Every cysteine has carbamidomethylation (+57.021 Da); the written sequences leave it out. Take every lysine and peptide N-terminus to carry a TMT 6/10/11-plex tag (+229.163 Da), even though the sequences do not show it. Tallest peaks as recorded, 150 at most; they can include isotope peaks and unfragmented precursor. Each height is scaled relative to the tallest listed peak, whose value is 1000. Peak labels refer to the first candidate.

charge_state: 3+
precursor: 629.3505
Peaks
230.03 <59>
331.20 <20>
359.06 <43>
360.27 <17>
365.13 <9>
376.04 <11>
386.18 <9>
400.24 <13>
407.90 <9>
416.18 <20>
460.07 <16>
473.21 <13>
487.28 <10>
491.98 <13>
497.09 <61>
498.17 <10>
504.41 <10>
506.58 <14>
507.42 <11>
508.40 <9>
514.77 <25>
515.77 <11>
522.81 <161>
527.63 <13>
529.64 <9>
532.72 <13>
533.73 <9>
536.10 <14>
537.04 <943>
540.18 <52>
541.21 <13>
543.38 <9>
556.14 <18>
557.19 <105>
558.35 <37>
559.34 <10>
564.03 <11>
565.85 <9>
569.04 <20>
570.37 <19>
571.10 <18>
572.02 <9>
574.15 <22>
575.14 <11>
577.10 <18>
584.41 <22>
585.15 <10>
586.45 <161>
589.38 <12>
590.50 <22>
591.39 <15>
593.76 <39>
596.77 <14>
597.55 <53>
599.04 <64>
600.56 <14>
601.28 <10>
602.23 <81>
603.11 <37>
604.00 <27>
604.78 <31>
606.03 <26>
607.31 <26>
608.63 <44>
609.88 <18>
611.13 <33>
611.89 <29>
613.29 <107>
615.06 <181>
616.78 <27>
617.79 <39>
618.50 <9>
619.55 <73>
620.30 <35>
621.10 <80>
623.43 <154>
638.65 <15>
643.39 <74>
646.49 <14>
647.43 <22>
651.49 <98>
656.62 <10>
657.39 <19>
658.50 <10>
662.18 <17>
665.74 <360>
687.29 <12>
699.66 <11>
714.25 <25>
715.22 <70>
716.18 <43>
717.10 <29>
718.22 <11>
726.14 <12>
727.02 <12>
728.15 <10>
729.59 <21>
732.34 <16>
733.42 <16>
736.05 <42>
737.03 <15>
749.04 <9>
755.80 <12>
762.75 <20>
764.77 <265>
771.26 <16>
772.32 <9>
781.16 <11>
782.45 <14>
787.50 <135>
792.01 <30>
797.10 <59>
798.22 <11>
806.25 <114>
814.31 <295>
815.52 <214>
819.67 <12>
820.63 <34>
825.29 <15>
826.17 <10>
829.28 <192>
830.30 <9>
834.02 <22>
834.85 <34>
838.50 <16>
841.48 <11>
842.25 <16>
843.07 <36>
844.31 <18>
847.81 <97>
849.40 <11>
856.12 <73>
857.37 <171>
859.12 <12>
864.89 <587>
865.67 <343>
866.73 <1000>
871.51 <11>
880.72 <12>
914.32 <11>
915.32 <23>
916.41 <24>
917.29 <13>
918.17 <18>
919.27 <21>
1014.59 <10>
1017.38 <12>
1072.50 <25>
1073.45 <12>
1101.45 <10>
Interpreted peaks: 331.20 a1 | 537.04 b5(2+) | 540.18 y5-17 | 541.21 y5-17 M+1 | 557.19 y5 | 558.35 y5 M+1 | 586.45 y8(2+) | 602.23 b3 | 603.11 b3 M+1 | 623.43 precursor-18(3+) | 665.74 b7(2+) | 715.22 b4 | 716.18 b4 M+1 | 736.05 y10(2+) | 764.77 y11(2+) | 806.25 b10(2+) | 814.31 y7 | 847.81 b11-18(2+) or b11-17(2+) | 1072.50 b5 | 1073.45 b5 M+1
What it could be:
1. EGWIKPCPPSTR [99%]
Formula: C79[13C]8H138N20[15N]2O22S | Explained intensity: 34% | From protein: Glutamate synthase [NADH] (GLT1, Q12680) | Organism: Saccharomyces cerevisiae | Observed mass: 1885.030 Da

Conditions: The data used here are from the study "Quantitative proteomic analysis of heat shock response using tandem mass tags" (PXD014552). Sampled organism(s): Saccharomyces cerevisiae. Experimental condition: run type: fraction series; method: TMT 2-plex, multinotch SPS-MS3, Orbitrap Fusion; fraction: fraction 3. The fragment scans are low resolution (about ±0.5 m/z).